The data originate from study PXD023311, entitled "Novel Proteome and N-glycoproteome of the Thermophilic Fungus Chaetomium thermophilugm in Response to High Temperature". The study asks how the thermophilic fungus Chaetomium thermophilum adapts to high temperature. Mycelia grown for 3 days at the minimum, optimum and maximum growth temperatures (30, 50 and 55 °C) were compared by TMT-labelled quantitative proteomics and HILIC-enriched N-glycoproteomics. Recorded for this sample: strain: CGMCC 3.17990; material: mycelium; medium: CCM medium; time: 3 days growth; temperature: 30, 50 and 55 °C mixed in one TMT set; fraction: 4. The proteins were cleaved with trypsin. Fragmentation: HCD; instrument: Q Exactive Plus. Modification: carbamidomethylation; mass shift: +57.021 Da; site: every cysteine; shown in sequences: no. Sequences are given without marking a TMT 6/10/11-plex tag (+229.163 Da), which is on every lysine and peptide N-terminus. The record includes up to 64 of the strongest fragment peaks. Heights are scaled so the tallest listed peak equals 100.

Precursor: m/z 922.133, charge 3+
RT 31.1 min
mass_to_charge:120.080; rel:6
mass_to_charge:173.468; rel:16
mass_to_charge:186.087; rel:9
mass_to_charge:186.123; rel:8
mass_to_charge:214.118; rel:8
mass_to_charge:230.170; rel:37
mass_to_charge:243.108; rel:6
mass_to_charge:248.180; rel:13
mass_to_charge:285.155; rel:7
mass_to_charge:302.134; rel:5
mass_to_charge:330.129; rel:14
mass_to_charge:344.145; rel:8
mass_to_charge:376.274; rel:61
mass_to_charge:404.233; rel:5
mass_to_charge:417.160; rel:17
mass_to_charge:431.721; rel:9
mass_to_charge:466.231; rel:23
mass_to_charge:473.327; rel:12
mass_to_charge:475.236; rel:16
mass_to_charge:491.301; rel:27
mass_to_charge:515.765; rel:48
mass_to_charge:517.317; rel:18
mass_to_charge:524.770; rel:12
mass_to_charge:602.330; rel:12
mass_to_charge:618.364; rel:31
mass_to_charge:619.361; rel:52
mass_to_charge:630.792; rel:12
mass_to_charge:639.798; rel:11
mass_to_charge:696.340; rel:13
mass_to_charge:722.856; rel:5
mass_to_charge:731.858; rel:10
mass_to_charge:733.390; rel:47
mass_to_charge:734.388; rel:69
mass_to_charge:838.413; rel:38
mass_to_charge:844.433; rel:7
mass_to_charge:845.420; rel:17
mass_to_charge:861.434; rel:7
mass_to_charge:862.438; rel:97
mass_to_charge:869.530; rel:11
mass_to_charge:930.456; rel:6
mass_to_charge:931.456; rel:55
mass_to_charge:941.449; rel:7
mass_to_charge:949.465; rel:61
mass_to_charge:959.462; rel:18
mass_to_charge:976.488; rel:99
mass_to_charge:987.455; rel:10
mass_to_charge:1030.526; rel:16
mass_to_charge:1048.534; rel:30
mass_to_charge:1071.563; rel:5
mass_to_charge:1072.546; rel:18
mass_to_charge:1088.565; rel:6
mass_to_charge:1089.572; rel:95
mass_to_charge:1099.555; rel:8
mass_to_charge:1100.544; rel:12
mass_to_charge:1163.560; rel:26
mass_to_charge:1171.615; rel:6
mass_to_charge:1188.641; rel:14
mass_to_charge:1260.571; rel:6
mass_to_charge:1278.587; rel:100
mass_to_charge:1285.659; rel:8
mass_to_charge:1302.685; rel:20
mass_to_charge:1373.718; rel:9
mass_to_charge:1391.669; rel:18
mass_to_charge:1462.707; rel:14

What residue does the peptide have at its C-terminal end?
It is lysine (K).

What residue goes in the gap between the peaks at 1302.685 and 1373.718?
A gap of 71.033 fits alanine (A), residue mass 71.037.

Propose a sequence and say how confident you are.
1. SSLTDESVDDLANVLNQDQDK (very strong, 99%)

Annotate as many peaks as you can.
376.274 y_1; 491.301 y_2; 619.361 y_3; 734.388 y_4; 976.488 y_6; 1089.572 y_7; 1188.641 y_8; 1302.685 y_9; 1373.718 y_10; 404.233 b_2; 517.317 b_3; 618.364 b_4; 733.390 b_5; 862.438 b_6; 949.465 b_7; 1048.534 b_8; 1163.560 b_9; 1278.587 b_10; 1391.669 b_11; 1462.707 b_12; 602.330 y_3-NH3; 845.420 y_5-NH3; 959.462 y_6-NH3; 1071.563 y_7-H2O; 1072.546 y_7-NH3; 1171.615 y_8-NH3; 1285.659 y_9-NH3; 931.456 b_7-H2O; 1030.526 b_8-H2O; 1260.571 b_10-H2O; 186.087 AN internal; 186.123 NV-CO internal; 214.118 NV internal; 243.108 NQ internal; 285.155 ANV internal; 302.134 SVD internal; 330.129 VDD internal; 344.145 DDL internal; 417.160 SVDD internal; 230.170 cleaved tag

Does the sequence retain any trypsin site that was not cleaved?
Zero missed sites.

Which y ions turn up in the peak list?
y1, y2, y3, y4, y6, y7, y8, y9 and y10.

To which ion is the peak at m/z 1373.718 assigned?
m/z 1373.718 is labelled y_10, which refers to the last 10 residues (ANVLNQDQDK), charge 1+.